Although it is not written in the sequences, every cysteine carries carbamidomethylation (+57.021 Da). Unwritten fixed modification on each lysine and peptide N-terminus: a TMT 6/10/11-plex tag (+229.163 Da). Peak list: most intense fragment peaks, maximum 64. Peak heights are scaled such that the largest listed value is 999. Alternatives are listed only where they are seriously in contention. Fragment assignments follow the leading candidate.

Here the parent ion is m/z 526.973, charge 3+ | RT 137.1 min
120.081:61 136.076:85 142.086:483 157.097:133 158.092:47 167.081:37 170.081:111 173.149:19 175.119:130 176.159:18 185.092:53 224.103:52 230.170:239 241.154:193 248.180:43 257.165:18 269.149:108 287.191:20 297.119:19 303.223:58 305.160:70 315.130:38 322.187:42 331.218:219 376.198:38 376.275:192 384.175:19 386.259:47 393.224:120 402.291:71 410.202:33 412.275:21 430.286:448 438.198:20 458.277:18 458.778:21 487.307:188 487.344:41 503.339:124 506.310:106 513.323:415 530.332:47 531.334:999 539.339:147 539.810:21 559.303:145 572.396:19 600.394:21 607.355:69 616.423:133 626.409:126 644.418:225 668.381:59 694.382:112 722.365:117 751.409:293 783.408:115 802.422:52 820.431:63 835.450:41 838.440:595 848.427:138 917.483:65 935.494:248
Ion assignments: 175.119 [y1] | 322.187 [y2] | 393.224 [y3] | 506.310 [y4] | 607.355 [y5] | 694.382 [y6] | 751.409 [y7] | 838.440 [y8] | 935.494 [y9] | 331.218 [b1] | 430.286 [b2] | 531.334 [b3] | 644.418 [b4] | 158.092 [y1-NH3] | 305.160 [y2-NH3] | 376.198 [y3-NH3] | 820.431 [y8-H2O] | 917.483 [y9-H2O] | 412.275 [b2-H2O] | 513.323 [b3-H2O] | 626.409 [b4-H2O] | 303.223 [a1] | 402.291 [a2] | 503.339 [a3] | 616.423 [a4] | 157.097 [internal PS-CO] | 167.081 [internal PS-H2O] | 185.092 [internal PS] | 120.081 [imm(F)] | 230.170 [cleaved tag]
Best hit: TVTIPSGSTLAFR
Est. probability: 99%
Not ruled out: nothing close
Formula: C68[13C]4H120N17[15N]O21 | Calculated monoisotopic mass: 1577.8980 Da | Explained intensity: 66% | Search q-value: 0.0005 | Taxon: Homo sapiens | Neutral mass: 1577.897 Da | Order not fixed by the main ion series: none

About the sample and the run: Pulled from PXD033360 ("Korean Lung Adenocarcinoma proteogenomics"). The analysed material came from Homo sapiens. Experimental condition: material: lung tissue; clinical group: never-smoker lung adenocarcinoma without EGFR or ALK alteration; extract: tryptic peptides, high-pH reversed-phase fraction, global proteome; fraction: 12. Enzymatic digestion was performed using trypsin. Spectra from Q Exactive, fragmentation method HCD.